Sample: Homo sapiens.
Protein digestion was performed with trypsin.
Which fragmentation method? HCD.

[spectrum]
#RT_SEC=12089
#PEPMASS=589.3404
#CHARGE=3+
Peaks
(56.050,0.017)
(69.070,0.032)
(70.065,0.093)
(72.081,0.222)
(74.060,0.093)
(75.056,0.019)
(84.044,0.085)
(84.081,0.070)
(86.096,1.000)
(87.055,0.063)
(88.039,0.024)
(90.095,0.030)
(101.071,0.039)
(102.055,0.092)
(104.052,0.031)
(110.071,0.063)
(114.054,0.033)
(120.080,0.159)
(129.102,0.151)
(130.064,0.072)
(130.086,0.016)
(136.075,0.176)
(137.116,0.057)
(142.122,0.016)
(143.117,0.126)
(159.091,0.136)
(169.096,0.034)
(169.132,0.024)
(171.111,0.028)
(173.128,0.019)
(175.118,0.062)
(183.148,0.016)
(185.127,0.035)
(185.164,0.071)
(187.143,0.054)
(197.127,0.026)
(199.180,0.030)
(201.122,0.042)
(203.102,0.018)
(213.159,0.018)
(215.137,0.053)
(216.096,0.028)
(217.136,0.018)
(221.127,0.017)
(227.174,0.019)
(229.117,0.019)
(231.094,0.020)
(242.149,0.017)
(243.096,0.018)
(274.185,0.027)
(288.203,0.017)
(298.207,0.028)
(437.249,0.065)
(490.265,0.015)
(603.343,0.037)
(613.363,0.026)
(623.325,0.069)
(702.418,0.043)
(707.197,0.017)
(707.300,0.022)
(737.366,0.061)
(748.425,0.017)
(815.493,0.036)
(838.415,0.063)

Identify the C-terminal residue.
R = arginine.

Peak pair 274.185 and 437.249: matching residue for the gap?
Observed difference: 163.064. Matching residue: tyrosine (Y). Residue mass: 163.063.

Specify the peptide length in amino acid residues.
Peptide length = 14 residues.

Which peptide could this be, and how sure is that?
* LVKFVDILTNWYVR - near certain, 99%

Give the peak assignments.
86.096 -> imm L/I, 72.081 -> imm V, 136.075 -> imm Y, 120.080 -> imm F, 159.091 -> imm W, 74.060 -> imm T, 185.164 -> a2, 84.081 -> imm K-NH3, 623.325 -> y4, 437.249 -> y3, 838.415 -> y6, 87.055 -> imm N, 175.118 -> y1, 737.366 -> y5, 187.143 -> int LT-CO, 215.137 -> int LT, 702.418 -> b6, 201.122 -> int DI-CO, 815.493 -> b7, 199.180 -> int IL-CO, 216.096 -> int TN, 274.185 -> y2, 197.127 -> int LT-H2O, 88.039 -> imm D, 227.174 -> int IL, 229.117 -> int DI, 213.159 -> b2, 490.265 -> int KFVD

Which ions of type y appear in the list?
y1, y2, y3, y4, y5 and y6.